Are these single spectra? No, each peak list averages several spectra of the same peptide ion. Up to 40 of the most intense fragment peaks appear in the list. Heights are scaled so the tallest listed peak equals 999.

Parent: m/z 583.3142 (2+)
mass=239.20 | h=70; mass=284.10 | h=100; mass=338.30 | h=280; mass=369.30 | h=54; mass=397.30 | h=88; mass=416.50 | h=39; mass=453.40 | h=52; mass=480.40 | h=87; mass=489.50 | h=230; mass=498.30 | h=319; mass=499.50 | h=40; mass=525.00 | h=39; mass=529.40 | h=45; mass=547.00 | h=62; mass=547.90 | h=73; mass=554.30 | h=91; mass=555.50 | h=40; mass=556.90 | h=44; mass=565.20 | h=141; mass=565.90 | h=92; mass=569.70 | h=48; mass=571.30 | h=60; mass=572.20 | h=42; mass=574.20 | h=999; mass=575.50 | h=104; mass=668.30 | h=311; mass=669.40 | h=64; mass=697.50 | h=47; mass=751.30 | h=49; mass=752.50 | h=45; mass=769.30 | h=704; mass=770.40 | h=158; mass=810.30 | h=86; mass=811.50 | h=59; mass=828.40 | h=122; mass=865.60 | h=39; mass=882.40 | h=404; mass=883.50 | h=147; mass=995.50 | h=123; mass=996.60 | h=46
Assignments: {"y2 +YR": 338.30, "y4 +TD": 554.30, "y5 +N": 668.30, "y6 +T": 769.30, "y7 +L": 882.40, "y8 +I": 995.50, "b3 +VAI": 284.10, "b4 +L": 397.30, "b5 +T": 498.30, "b8 +NTD": 828.40, "y6-H2O": 751.30, "b5-H2O": 480.40, "a4": 369.30, "precursor-H2O 2+": 574.20, "y5 isotope": 669.40, "y6 isotope": 770.40, "y7 isotope": 883.50, "y8 isotope": 996.60}
Sequence: VAILTNTDYR (0.99)
Intensity explained: 73% | Cleavages seen: 6 of 9 | Protein: AP-2 complex subunit mu (apm4, Q09718) | Protein positions: 34-43 | Organism: Schizosaccharomyces pombe | Residues the ladder does not order: V1-A2, T7-D8, Y9-R10

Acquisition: The sample derives from Schizosaccharomyces pombe. Fragmentation type: CID. Fragment masses are of low resolution, good to about 0.5 m/z.